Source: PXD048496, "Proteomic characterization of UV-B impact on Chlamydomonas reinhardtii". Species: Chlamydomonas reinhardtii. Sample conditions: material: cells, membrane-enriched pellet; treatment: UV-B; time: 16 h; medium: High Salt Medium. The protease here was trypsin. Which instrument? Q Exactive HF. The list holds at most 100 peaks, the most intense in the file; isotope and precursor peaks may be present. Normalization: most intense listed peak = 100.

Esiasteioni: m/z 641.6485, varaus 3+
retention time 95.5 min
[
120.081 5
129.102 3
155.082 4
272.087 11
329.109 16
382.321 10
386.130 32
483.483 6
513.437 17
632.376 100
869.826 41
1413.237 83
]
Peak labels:
632.376 → y6
272.087 → b3
329.109 → b4
386.130 → b5
129.102 → y1-H2O
155.082 → int. PG
120.081 → imm. F
Peptide call: (fo)-GDAGGVVYPGGAFDPLGFAK
Probability: 0.40
Neutral mass: 1921.924 Da